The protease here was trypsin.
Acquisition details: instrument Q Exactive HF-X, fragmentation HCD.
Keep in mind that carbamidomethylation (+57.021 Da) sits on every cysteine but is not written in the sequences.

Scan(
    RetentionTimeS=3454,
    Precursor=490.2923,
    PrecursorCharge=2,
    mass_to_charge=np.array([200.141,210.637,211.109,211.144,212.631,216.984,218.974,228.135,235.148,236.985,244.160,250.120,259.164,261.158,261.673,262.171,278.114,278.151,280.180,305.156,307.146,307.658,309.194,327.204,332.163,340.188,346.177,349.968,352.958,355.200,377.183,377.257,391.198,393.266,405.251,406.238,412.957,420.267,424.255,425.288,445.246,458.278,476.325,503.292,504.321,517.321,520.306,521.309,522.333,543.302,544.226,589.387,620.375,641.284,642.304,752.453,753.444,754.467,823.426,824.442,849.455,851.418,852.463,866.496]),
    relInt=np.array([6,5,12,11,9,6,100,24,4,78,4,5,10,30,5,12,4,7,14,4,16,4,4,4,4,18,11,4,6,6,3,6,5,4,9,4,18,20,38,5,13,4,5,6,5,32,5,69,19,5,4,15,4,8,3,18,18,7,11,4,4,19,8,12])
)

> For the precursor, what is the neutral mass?
Evaluating 2 × (m/z − 1.00728) gives 978.570 Da.

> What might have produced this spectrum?
LNYVPLEK(+4) 99%

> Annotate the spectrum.
200.141  a2
211.109  b2-NH3
228.135  b2
262.171  y2-H2O
280.180  y2
391.198  b3
393.266  y3
589.387  y5
752.453  y6
866.496  y7